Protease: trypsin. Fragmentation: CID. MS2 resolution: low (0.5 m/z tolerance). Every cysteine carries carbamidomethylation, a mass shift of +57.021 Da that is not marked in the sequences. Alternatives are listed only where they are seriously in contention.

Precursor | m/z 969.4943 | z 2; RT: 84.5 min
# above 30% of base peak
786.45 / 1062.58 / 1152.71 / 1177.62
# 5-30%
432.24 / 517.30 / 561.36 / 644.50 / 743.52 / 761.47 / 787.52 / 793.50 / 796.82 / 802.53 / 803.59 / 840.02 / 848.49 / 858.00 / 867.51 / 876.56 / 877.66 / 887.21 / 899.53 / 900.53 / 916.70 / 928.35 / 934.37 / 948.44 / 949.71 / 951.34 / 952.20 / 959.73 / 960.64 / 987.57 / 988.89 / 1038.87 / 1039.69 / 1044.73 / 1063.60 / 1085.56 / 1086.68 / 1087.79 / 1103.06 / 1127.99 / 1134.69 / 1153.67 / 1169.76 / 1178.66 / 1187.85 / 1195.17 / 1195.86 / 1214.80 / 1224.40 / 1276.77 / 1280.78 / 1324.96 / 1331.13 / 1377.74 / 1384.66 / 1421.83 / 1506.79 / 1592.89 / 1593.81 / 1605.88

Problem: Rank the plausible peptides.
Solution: GFKVETVDYLPGDEAGIK
Certainty: 0.99

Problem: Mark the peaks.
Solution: 432.24 is b(4) | 517.30 is y(5) | 561.36 is b(5) | 644.50 is b(6)-18 | 743.52 is b(7)-18 | 761.47 is b(7) | 786.45 is y(8) | 787.52 is y(8) isotope | 840.02 is b(16)^2 | 848.49 is a(8) | 867.51 is y(16)^2 | 876.56 is b(8) | 877.66 is b(8) isotope | 899.53 is y(9) | 900.53 is y(9) isotope | 960.64 is prec-18^2 | 1044.73 is y(10)-18 | 1062.58 is y(10) | 1063.60 is y(10) isotope | 1134.69 is b(10)-18 | 1152.71 is b(10) | 1153.67 is b(10) isotope | 1177.62 is y(11) | 1178.66 is y(11) isotope | 1276.77 is y(12) | 1377.74 is y(13) | 1421.83 is b(13) | 1506.79 is y(14) | 1593.81 is a(15) | 1605.88 is y(15)

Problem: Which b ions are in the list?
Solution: b4, b5, b7, b8, b10, b13 and b16.